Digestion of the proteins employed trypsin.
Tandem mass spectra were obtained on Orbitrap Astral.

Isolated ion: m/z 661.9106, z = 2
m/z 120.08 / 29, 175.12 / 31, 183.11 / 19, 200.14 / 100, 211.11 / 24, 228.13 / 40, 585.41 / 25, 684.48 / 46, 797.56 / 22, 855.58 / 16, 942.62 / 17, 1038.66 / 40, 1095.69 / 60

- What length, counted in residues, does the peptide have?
  Residues: 13.

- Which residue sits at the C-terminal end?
  Arginine (R)

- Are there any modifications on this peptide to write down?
  No, there is none to report.

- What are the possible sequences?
  NIGPSGLVVVIVR
Estimated confidence: confident, 99%
Other contenders: nothing close

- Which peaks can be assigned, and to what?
  y1 (175.12), a2 (200.14), b2-NH3 (211.11), b2 (228.13), y5 (585.41), y6 (684.48), y7 (797.56), y10 (1038.66), y11 (1095.69)

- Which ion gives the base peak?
  The ion observed at m/z 200.14 is a2. It represents the first 2 residues (NI), charge 1+, minus CO.

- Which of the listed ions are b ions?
  b2.

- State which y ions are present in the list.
  y1, y5, y6, y7, y10 and y11.